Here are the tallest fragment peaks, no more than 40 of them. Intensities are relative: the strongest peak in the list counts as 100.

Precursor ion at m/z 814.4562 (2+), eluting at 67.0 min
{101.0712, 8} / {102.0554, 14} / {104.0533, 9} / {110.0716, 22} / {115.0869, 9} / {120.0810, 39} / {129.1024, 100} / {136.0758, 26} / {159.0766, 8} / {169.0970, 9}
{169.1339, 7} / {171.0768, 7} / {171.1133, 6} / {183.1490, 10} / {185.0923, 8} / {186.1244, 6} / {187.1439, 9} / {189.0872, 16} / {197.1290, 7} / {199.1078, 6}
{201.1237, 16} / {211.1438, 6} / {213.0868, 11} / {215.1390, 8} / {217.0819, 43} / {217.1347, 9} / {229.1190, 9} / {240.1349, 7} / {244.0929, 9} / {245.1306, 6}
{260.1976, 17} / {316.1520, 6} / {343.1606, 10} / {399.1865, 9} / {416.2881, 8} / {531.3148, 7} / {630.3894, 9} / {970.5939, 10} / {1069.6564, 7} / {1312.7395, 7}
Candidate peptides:
#1 SEVDQVQLVVDGVKL (high)
Elemental formula: C71H122N18O25 | Calculated mass: 1626.8829 Da | Share of listed intensity explained: 30% | Cleavages seen: 8 of 14 | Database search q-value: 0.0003 | Observed mass: 1626.898 Da
Assigned peaks: 260.20 y2, 416.29 y4, 531.31 y5, 630.39 y6, 970.59 y9, 1069.66 y10, 1312.74 y12, 217.08 b2, 316.15 b3, 189.09 a2, 343.16 internal VDQ, 101.07 imm. Q, 102.06 imm. E

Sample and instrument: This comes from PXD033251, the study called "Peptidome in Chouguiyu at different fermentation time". Sample: Siniperca chuatsi. No enzymatic digestion preceded the measurement of these peptides. Instrument: Q Exactive HF (fragmentation by HCD).